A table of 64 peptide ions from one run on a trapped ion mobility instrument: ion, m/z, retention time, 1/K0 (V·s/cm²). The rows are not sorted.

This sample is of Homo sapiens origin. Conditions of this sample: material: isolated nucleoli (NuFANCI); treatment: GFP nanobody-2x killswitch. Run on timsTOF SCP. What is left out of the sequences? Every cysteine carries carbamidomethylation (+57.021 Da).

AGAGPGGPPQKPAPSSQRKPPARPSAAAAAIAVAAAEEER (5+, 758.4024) RT 30.2 min; 1/K0 = 0.950
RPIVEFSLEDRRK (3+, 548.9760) RT 26.3 min; 1/K0 = 0.846
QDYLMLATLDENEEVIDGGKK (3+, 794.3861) RT 46.4 min; 1/K0 = 0.985
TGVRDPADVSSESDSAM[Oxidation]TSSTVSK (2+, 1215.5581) RT 32.7 min; 1/K0 = 1.400
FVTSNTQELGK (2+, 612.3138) RT 20.3 min; 1/K0 = 0.896
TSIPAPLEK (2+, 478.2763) RT 26.4 min; 1/K0 = 0.810
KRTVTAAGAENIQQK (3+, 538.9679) RT 12.1 min; 1/K0 = 0.787
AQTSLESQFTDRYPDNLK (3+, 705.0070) RT 33.6 min; 1/K0 = 0.917
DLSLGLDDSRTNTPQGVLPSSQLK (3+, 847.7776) RT 42.1 min; 1/K0 = 0.964
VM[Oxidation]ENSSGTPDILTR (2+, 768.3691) RT 26.4 min; 1/K0 = 0.998
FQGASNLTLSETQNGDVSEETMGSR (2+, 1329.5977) RT 33.5 min; 1/K0 = 1.320
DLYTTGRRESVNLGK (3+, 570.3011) RT 22.5 min; 1/K0 = 0.841
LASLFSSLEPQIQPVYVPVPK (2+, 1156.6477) RT 59.5 min; 1/K0 = 1.313
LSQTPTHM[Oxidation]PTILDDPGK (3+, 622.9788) RT 25.4 min; 1/K0 = 0.881
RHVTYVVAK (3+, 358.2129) RT 12.3 min; 1/K0 = 0.730
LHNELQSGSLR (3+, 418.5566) RT 17.6 min; 1/K0 = 0.771
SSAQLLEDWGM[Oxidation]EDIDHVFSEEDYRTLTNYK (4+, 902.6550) RT 53.8 min; 1/K0 = 1.044
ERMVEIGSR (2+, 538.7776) RT 17.1 min; 1/K0 = 0.843
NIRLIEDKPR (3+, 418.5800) RT 18.8 min; 1/K0 = 0.726
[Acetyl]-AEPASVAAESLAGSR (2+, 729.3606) RT 37.4 min; 1/K0 = 1.057
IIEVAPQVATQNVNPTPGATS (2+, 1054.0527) RT 38.0 min; 1/K0 = 1.233
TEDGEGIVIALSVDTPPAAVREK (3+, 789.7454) RT 44.5 min; 1/K0 = 0.932
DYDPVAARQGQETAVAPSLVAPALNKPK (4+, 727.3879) RT 37.2 min; 1/K0 = 0.997
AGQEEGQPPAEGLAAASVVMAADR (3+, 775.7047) RT 43.6 min; 1/K0 = 1.071
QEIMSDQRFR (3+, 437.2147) RT 19.8 min; 1/K0 = 0.742
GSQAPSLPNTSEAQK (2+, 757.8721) RT 19.8 min; 1/K0 = 0.988
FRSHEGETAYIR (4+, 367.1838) RT 15.0 min; 1/K0 = 0.722
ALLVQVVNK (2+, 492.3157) RT 32.2 min; 1/K0 = 0.832
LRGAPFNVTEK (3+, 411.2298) RT 23.9 min; 1/K0 = 0.730
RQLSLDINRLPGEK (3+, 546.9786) RT 31.2 min; 1/K0 = 0.821
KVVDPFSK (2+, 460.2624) RT 21.5 min; 1/K0 = 0.789
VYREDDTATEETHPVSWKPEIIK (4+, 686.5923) RT 30.9 min; 1/K0 = 0.964
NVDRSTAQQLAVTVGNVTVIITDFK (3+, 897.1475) RT 61.4 min; 1/K0 = 1.131
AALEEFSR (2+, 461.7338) RT 23.1 min; 1/K0 = 0.795
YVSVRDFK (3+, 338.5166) RT 20.7 min; 1/K0 = 0.692
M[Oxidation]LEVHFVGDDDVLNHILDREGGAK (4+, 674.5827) RT 46.7 min; 1/K0 = 0.887
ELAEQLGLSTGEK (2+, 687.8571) RT 31.7 min; 1/K0 = 0.966
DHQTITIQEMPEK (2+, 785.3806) RT 25.8 min; 1/K0 = 1.015
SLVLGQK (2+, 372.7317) RT 20.0 min; 1/K0 = 0.718
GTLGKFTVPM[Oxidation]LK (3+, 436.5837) RT 36.7 min; 1/K0 = 0.755
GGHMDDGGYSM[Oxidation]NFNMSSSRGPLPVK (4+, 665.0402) RT 31.6 min; 1/K0 = 0.899
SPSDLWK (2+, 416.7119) RT 24.8 min; 1/K0 = 0.729
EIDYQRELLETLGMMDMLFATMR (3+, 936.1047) RT 64.9 min; 1/K0 = 1.159
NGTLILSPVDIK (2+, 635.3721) RT 42.9 min; 1/K0 = 0.947
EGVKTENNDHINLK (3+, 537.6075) RT 15.4 min; 1/K0 = 0.795
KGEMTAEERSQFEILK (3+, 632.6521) RT 28.6 min; 1/K0 = 0.887
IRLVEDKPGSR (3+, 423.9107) RT 15.4 min; 1/K0 = 0.724
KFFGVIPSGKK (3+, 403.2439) RT 25.6 min; 1/K0 = 0.711
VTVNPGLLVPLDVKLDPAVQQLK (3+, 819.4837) RT 55.6 min; 1/K0 = 1.029
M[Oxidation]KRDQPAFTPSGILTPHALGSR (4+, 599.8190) RT 34.7 min; 1/K0 = 0.917
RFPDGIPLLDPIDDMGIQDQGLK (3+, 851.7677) RT 58.8 min; 1/K0 = 0.951
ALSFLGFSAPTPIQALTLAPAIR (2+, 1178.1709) RT 63.5 min; 1/K0 = 1.318
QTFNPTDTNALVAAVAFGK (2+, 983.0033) RT 52.6 min; 1/K0 = 1.186
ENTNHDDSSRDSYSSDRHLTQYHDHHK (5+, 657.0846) RT 11.3 min; 1/K0 = 0.875
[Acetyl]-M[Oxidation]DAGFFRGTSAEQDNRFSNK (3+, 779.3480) RT 30.4 min; 1/K0 = 0.986
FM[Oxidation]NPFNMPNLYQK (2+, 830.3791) RT 46.2 min; 1/K0 = 1.057
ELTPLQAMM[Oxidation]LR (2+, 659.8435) RT 43.5 min; 1/K0 = 0.957
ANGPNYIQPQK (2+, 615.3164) RT 17.5 min; 1/K0 = 0.903
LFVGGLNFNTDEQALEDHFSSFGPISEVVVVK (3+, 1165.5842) RT 61.8 min; 1/K0 = 1.117
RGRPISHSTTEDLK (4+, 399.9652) RT 11.2 min; 1/K0 = 0.775
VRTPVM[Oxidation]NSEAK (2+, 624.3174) RT 15.0 min; 1/K0 = 0.933
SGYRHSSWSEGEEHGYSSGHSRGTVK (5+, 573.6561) RT 13.6 min; 1/K0 = 0.869
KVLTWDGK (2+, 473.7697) RT 20.5 min; 1/K0 = 0.799
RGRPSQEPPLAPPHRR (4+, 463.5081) RT 12.6 min; 1/K0 = 0.780